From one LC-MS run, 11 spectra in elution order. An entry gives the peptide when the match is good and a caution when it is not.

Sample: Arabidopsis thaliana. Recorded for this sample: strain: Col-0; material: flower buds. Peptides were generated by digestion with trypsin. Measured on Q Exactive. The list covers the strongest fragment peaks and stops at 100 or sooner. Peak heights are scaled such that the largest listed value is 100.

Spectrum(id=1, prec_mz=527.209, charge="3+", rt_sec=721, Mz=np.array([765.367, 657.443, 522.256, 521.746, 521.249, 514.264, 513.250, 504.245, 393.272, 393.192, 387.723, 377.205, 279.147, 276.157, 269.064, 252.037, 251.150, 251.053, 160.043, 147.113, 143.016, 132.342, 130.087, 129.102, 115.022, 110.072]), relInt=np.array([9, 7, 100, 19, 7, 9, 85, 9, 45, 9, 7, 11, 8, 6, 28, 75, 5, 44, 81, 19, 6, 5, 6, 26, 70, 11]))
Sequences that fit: unknown
Measured neutral mass: 1578.605 Da

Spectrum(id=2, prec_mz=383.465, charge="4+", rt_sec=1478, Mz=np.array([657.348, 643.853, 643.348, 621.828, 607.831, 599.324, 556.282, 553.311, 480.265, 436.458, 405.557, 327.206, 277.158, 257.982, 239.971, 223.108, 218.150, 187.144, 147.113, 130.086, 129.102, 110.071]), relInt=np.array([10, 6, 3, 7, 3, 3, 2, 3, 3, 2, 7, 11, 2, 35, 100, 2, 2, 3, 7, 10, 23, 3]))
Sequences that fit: unidentified
Measured neutral mass: 1529.831 Da

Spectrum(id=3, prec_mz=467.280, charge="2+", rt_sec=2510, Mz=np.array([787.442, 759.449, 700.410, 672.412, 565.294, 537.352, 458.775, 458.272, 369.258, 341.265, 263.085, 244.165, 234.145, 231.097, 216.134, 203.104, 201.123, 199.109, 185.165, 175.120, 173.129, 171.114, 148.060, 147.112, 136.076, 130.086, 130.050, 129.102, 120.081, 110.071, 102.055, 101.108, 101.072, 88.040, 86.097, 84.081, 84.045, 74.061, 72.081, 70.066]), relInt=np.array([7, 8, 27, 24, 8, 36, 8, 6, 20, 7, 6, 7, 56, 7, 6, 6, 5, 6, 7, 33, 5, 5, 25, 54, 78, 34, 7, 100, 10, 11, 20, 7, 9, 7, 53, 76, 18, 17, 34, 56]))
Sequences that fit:
  RLVPAYSK (moderate)
Measured neutral mass: 932.545 Da
Ion assignments:
70.07  immonium P
72.08  immonium V
84.08  immonium K-NH3
86.10  immonium L/I
101.11  immonium K
129.10  y1-H2O
130.09  y1-NH3
136.08  immonium Y
147.11  y1
216.13  y2-H2O
234.15  y2
341.27  a3
369.26  b3
458.27  prec-H2O++
537.35  b5
565.29  y5
672.41  a6
700.41  b6
759.45  a7
787.44  b7

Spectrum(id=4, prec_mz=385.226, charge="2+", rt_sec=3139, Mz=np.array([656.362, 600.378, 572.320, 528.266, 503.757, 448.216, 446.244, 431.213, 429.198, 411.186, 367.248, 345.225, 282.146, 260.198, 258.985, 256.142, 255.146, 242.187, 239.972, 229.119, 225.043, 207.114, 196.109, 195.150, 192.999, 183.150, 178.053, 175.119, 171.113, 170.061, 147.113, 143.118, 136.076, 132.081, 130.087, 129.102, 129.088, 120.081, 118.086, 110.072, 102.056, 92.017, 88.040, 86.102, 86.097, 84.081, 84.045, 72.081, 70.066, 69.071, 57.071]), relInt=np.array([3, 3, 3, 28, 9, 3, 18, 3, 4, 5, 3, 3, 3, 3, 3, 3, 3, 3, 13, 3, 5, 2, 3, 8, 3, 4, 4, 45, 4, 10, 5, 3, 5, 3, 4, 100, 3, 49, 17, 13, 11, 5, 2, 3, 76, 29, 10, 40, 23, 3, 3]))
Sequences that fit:
  LKPPSEV (moderate)
Measured neutral mass: 768.437 Da
Ion assignments:
70.07  immonium P
72.08  immonium V
84.05  immonium E-H2O
84.08  immonium K-NH3
86.10  immonium L/I
102.06  immonium E
118.09  y1
229.12  y2-H2O
242.19  b2
282.15  internal-PPS
411.19  internal-PPSE
431.21  y4
528.27  y5
656.36  y6

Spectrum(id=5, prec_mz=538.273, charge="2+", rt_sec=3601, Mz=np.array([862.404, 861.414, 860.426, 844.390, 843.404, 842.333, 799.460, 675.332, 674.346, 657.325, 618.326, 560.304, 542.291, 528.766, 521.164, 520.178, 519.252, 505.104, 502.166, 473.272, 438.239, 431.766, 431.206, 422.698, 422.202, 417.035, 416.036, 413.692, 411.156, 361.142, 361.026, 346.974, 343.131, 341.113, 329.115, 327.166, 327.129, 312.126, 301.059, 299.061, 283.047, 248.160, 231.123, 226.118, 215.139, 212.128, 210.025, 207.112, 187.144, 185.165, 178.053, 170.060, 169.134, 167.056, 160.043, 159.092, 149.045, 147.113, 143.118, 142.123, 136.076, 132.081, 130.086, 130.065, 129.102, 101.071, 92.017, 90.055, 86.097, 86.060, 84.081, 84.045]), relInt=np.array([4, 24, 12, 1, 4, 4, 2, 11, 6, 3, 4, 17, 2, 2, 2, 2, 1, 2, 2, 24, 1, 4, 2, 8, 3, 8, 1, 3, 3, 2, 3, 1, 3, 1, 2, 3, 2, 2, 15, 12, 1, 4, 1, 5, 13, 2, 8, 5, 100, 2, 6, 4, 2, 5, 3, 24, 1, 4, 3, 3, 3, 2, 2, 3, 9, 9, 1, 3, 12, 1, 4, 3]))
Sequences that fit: unknown
Measured neutral mass: 1074.531 Da

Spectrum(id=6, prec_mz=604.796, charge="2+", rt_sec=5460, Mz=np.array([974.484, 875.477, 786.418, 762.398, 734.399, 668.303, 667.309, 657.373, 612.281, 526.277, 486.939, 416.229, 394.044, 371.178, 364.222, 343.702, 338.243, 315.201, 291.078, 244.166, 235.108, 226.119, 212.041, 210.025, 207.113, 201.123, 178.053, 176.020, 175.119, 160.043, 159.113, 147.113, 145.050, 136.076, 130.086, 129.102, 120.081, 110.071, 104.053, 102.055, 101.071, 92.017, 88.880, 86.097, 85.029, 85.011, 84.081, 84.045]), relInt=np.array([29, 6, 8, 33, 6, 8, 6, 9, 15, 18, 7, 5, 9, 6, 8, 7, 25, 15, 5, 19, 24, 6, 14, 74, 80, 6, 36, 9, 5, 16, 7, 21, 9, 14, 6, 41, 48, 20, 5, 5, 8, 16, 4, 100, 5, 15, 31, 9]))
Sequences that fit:
  SFSTEGWVAPK (moderate)
Measured neutral mass: 1207.577 Da
Ion assignments:
84.05  immonium E-H2O
84.08  immonium K-NH3
102.06  immonium E
120.08  immonium F
129.10  y1-H2O
130.09  y1-NH3
147.11  y1
207.11  a2
235.11  b2
244.17  y2
315.20  y3
657.37  y6
786.42  y7
974.48  y9

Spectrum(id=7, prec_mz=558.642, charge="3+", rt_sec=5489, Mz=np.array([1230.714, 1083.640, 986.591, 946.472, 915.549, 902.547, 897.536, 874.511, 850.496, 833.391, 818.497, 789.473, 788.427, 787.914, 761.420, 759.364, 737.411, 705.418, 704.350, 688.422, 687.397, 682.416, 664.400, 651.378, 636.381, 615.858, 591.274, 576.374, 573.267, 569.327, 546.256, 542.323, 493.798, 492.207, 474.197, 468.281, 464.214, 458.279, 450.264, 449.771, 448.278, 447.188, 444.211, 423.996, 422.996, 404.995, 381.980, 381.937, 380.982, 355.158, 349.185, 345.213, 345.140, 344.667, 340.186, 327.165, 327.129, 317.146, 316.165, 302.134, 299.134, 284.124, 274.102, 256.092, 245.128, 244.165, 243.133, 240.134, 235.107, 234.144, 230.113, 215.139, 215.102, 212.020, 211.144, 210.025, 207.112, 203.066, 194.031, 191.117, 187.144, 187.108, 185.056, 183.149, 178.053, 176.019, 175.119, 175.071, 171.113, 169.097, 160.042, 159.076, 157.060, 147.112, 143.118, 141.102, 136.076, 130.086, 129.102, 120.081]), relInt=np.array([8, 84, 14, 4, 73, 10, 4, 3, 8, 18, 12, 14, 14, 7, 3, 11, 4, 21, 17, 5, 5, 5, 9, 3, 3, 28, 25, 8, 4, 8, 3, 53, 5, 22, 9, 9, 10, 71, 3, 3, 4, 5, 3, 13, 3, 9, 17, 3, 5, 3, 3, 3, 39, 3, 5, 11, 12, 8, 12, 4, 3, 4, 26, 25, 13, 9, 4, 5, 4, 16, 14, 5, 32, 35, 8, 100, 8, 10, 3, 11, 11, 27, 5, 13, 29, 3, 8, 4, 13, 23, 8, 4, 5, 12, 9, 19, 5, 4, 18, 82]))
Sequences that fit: no reliable match
Measured neutral mass: 1672.904 Da

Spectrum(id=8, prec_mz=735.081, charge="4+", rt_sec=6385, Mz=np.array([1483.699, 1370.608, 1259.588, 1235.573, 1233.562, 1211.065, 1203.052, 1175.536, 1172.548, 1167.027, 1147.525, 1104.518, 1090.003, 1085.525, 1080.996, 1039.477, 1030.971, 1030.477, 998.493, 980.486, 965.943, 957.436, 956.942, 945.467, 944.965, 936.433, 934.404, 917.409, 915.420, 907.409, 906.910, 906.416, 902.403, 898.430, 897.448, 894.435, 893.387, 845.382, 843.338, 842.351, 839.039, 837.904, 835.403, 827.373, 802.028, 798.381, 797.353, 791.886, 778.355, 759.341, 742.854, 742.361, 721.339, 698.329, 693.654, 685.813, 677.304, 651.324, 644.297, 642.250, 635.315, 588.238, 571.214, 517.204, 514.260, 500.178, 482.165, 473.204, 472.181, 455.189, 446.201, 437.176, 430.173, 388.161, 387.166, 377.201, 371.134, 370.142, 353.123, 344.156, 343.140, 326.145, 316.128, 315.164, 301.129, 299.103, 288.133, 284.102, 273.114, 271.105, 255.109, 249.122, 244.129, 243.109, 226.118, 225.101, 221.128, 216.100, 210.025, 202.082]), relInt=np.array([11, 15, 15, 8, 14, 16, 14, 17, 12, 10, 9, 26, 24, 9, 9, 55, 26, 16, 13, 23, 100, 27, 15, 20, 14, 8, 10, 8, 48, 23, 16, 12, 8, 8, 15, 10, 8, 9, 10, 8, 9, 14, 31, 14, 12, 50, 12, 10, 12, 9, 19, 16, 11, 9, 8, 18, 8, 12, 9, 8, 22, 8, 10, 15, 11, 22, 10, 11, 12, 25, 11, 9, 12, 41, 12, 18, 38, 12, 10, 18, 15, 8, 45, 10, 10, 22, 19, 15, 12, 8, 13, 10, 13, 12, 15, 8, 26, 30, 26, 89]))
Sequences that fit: no reliable match
Measured neutral mass: 2936.295 Da

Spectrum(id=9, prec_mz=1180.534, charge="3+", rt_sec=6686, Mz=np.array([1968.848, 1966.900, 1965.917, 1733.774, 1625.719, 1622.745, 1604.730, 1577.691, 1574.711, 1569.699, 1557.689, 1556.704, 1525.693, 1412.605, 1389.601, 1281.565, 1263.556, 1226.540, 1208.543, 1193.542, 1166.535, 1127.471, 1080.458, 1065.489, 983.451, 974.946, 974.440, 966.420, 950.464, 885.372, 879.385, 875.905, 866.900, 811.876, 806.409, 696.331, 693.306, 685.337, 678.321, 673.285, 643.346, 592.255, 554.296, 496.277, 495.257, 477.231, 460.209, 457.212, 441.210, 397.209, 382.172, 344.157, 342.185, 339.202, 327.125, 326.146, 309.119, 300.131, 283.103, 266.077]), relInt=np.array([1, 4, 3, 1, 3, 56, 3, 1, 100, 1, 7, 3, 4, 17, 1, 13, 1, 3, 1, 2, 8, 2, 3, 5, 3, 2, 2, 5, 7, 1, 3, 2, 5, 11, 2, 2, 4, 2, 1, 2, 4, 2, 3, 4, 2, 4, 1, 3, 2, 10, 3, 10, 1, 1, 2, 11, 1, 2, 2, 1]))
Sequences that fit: none found
Measured neutral mass: 3538.580 Da

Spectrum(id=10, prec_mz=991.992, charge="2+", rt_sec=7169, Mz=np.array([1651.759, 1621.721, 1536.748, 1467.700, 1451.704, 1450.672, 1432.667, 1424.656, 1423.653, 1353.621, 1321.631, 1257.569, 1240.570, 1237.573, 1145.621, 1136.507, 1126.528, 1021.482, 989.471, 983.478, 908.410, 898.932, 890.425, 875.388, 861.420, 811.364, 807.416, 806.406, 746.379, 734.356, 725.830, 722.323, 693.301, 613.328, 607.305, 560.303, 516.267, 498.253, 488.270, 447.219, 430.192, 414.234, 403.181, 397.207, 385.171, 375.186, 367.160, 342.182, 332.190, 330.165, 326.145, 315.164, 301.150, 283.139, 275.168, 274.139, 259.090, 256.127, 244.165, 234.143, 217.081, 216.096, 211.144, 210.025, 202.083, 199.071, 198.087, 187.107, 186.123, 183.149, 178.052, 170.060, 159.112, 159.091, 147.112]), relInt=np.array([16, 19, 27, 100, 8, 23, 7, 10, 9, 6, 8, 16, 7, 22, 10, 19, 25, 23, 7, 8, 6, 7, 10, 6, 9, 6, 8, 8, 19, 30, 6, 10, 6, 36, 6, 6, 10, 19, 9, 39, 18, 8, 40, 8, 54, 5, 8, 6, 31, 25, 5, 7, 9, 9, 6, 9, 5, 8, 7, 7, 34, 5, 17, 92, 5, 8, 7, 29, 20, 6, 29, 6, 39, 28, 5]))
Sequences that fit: unidentified
Measured neutral mass: 1981.969 Da

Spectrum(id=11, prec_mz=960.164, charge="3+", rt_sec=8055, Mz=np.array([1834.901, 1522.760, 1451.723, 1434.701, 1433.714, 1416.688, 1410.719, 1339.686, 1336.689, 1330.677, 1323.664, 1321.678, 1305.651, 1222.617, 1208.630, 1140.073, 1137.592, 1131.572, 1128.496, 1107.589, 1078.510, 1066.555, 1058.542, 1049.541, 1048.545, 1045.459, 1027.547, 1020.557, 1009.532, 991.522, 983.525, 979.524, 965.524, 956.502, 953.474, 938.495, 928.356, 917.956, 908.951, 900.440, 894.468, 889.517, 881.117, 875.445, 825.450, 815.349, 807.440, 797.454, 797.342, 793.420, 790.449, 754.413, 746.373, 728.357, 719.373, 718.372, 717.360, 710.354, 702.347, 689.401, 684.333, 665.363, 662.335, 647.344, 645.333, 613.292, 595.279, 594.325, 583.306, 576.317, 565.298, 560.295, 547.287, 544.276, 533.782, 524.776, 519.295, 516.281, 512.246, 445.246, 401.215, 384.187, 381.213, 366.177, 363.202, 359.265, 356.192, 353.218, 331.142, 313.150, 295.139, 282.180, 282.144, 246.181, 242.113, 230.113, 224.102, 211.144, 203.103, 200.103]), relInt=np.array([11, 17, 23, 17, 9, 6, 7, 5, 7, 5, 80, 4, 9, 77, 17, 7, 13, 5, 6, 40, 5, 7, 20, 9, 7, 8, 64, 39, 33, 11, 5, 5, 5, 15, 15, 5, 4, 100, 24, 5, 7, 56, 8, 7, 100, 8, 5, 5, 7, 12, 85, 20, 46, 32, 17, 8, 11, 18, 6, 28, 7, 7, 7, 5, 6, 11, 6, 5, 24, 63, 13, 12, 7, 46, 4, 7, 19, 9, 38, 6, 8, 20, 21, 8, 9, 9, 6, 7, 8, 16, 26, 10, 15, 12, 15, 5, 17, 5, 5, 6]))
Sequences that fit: no confident match
Measured neutral mass: 2877.470 Da